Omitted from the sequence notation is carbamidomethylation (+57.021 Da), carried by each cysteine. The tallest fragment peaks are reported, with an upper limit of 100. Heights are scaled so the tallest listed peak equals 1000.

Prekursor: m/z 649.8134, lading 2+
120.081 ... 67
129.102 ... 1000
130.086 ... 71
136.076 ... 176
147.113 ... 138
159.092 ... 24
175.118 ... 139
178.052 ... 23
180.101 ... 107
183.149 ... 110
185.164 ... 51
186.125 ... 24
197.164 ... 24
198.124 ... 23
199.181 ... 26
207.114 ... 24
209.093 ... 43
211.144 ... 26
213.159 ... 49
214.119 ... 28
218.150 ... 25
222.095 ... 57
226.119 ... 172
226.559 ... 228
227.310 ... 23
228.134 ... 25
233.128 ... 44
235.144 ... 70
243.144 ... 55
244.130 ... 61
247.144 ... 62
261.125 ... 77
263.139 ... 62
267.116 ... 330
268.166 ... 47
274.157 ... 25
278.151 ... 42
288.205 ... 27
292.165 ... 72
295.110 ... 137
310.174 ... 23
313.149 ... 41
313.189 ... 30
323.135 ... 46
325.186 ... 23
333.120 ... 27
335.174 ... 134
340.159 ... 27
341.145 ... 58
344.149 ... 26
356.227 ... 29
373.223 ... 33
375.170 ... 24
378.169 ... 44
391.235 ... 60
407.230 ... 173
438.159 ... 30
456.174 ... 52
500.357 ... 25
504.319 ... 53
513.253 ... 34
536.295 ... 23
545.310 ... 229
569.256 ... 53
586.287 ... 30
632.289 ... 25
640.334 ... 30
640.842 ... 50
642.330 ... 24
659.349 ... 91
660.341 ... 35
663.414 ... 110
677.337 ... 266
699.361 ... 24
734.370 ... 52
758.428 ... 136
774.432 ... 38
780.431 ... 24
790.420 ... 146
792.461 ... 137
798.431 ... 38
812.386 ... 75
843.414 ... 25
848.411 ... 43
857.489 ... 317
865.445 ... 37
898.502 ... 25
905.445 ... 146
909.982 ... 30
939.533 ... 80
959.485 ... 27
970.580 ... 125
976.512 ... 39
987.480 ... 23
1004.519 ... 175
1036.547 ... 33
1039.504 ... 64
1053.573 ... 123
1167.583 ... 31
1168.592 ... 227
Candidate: MYVDLPQNYR
Confidence: 99%
Molecular formula: C58H87N15O17S; Theoretical neutral mass: 1297.6125 Da; Error: -0.2 ppm; Share of listed intensity explained: 20%; Bond coverage: 6 of 9; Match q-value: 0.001; Source protein: GTP cyclohydrolase FolE2 (folE2, H9UBW7); Organism: Fervidobacterium pennivorans; Measured neutral mass: 1297.612 Da; Peptide ends: one end was not made by the enzyme
Assigned peaks:
mz,ion
175.118,y1
677.337,y5
790.420,y6
905.445,y7
1004.519,y8
1167.583,y9
295.110,b2
987.480,y8-NH3
267.116,a2
136.076,Y immonium

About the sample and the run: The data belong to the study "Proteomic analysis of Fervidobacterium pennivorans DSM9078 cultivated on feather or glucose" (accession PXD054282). The material is from Fervidobacterium pennivorans DSM 9078. Recorded for this sample: strain: DSM 9078; genome: CP003260. Cleaved with trypsin. Source instrument: Orbitrap Exploris 480.